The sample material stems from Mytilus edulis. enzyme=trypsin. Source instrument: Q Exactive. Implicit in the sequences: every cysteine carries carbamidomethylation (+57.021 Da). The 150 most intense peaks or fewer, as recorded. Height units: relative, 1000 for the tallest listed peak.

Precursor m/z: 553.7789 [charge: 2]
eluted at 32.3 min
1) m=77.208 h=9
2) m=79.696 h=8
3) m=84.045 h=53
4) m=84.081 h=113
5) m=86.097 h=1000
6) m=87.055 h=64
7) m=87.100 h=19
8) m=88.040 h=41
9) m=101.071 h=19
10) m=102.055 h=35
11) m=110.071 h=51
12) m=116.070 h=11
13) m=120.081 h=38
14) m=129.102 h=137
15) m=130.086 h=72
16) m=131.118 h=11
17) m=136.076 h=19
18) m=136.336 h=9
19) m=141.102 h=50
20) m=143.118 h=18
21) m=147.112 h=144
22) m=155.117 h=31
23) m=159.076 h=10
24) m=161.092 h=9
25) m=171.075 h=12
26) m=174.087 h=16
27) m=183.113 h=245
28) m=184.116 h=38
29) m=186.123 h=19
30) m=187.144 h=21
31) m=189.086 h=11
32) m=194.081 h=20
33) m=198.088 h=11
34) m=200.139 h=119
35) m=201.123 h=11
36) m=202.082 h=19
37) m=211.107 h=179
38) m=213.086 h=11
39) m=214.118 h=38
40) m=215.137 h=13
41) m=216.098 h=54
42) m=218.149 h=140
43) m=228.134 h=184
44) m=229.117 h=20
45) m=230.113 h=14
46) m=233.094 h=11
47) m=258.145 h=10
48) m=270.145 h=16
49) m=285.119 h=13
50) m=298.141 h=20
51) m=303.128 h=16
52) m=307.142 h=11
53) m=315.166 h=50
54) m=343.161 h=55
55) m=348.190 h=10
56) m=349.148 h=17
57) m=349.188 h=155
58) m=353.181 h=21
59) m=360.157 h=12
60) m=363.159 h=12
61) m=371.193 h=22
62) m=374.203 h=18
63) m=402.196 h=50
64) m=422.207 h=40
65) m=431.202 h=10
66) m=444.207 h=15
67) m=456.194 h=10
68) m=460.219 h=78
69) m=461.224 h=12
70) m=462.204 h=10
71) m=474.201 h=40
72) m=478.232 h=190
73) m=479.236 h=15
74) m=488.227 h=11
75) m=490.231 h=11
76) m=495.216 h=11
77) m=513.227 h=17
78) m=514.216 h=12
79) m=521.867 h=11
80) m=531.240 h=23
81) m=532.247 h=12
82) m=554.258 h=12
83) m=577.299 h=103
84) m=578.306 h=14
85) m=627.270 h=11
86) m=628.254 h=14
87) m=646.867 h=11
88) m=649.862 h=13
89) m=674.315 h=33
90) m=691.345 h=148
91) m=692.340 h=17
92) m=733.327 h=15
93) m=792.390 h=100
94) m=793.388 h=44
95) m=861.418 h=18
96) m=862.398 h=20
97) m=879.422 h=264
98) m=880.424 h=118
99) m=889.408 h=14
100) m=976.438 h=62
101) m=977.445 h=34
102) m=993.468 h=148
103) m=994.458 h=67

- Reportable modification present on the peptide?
  No, none.

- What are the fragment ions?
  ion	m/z
y(1)	147.11
y(2)	218.15
y(3)	349.19
y(4)	478.23
y(5)	577.30
y(6)	691.35
y(7)	792.39
y(8)	879.42
y(9)	993.47
b(2)	228.13
b(3)	315.17
b(8)	889.41
y(1)-H2O	129.10
y(1)-NH3	130.09
y(2)-NH3	201.12
y(4)-H2O	460.22
y(6)-NH3	674.32
y(8)-H2O	861.42
y(8)-NH3	862.40
y(9)-NH3	976.44
y(9)-H2O++	488.23
b(2)-NH3	211.11
b(3)-NH3	298.14
b(5)-NH3	513.23
a(2)	200.14
int(ST-CO)	161.09
int(ST-H2O)	171.08
int(NS-CO)	174.09
int(NV-CO)	186.12
int(ST)	189.09
int(TN-H2O)	198.09
int(NS)	202.08
int(NV)	214.12
int(TN)	216.10
int(VE)	229.12
int(NST-H2O)	285.12
int(NST)	303.13
int(NVE)	343.16
int(VEM)	360.16
int(STNV)	402.20
int(TNVE)	444.21
int(NVEM)	474.20
immonium E-H2O	84.05
immonium K-NH3	84.08
immonium L/I	86.10
immonium N	87.06
immonium E	102.06
immonium L/I 13C	87.10
y(4)-H2O 13C	461.22
y(4) 13C	479.24
y(5) 13C	578.31
y(7) 13C	793.39
y(8) 13C	880.42
y(9)-NH3 13C	977.45

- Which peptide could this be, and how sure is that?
  LNSTNVEMAK, 99%

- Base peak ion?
  At m/z 86.097 the ion is immonium L/I, which denotes the immonium ion of leucine or isoleucine.

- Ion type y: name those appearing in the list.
  y1, y2, y3, y4, y5, y6, y7, y8 and y9.

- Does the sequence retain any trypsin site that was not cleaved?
  Zero missed sites.

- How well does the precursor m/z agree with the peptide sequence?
  Theoretical m/z 553.7792; mass error -0.5 ppm.